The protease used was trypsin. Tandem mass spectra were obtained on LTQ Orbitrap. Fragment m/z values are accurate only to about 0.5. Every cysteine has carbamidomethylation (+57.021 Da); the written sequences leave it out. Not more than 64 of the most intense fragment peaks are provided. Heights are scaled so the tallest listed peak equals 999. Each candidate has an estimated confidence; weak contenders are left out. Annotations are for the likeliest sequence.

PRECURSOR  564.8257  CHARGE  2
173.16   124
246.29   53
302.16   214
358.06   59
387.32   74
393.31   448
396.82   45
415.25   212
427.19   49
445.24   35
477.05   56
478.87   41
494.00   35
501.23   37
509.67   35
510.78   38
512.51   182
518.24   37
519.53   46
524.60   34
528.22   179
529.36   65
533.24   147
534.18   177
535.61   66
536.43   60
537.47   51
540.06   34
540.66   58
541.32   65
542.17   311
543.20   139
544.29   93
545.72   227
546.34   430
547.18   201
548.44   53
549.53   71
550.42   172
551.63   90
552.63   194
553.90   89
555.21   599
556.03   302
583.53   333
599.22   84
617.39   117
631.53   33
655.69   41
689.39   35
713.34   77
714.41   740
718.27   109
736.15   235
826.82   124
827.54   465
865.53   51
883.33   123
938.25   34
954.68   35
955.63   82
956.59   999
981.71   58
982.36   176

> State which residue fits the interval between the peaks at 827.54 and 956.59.
It works out to 129.05, which fits glutamate (E) (residue mass 129.04).

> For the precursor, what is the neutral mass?
1127.637 Da, from (m/z − 1.00728) × 2.

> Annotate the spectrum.
512.51 y4, 583.53 y5, 714.41 y6, 827.54 y7, 956.59 y8, 478.87 y8^2, 173.16 b2, 302.16 b3, 415.25 b4, 546.34 b5, 617.39 b6, 528.22 b5-18, 599.22 b6-18, 387.32 a4, 529.36 b5-18 M+1, 547.18 b5 M+1

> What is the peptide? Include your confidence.
1. TAEIMALFVK[Label:13C(6)] (99%)